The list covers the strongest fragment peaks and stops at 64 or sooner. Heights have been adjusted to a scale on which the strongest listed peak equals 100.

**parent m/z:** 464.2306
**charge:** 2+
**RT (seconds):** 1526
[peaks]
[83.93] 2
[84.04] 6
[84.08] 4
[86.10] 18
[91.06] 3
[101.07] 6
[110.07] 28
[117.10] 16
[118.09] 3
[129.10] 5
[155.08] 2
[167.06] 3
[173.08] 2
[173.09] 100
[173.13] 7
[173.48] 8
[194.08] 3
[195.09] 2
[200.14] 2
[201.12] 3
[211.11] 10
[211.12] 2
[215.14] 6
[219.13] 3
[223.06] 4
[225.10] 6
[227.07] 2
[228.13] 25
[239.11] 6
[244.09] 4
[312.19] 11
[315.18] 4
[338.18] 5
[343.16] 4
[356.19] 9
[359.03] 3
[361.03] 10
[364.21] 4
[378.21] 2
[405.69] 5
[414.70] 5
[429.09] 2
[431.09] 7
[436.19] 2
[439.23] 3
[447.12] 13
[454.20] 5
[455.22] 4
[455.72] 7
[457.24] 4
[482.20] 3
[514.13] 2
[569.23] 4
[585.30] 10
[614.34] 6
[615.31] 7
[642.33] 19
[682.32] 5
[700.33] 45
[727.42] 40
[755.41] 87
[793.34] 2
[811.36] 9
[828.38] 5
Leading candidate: VQDGATHSL 99%
Monoisotopic mass: 926.4458 Da; Precursor error: +1.0 ppm; Bond coverage: 6 of 8; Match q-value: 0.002; Source protein: Kinesin-like protein KIF24 (KIF24, Q5T7B8); Order not fixed by the main ion series: G4-A5, S8-L9
Fragment assignments:
imm. Q-NH3	84.04
imm. L/I	86.10
imm. Q	101.07
imm. H	110.07
a2	200.14
y2-H2O	201.12
b2-NH3	211.11
y2	219.13
b2	228.13
internal-DGA	244.09
y3-H2O	338.18
b3	343.16
y3	356.19
y8-H2O++	405.69
y8++	414.70
y4-H2O	439.23
prec-H2O++	455.22
prec-NH3++	455.72
y4	457.24
y6	585.30
y7-H2O	682.32
y7	700.33
y8-NH3	811.36
y8	828.38

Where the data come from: Taxonomy: Homo sapiens. No enzymatic digestion preceded the measurement of these peptides. Instrument = Orbitrap Fusion; fragmentation = HCD.